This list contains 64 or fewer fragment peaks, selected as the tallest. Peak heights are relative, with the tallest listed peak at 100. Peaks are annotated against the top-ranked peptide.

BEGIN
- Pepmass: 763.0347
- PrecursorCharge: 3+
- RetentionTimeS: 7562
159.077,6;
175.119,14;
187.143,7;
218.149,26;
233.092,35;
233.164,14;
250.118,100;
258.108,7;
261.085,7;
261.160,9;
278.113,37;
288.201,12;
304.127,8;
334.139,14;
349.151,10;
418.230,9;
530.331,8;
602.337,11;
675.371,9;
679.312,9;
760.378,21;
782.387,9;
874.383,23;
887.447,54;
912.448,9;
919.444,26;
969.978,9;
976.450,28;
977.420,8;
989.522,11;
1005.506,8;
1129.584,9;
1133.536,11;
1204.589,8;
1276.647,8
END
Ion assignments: 159.077 = internal SA | 218.149 = y2 | 233.164 = internal FI-CO | 250.118 = a2 | 261.085 = b2-NH3 | 261.160 = internal FI | 278.113 = b2 | 334.139 = internal ADF | 349.151 = b3 | 418.230 = y4 | 675.371 = y7 | 782.387 = y15++ | 887.447 = y9 | 969.978 = y18++ | 1005.506 = y19++ | 1129.584 = y11 | 1276.647 = y12
Matches:
1) NYADFISAEFNKPDGTVAEAK: 99%
Modifications: none
Precursor mass error: +0.8 ppm
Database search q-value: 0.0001
Protein: Meiotic sister-chromatid recombination protein 6, mitochondrial (MSC6, Q08818)
Position in protein: 547-567
Protein's organism: Saccharomyces cerevisiae
Residues the ladder does not order: N1-Y2, D4-I6, S7-E9, N11-K12, P13-D14, G15-V17, A18-E19, A20-K21

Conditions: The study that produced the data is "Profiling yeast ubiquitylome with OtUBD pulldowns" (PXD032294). The sample was sourced from Saccharomyces cerevisiae. Sample details: material: whole cell lysate, affinity pulldown eluate; medium: YPD; time: mid-exponential phase. Proteins were proteolysed with trypsin. Instrument for these spectra: Q Exactive.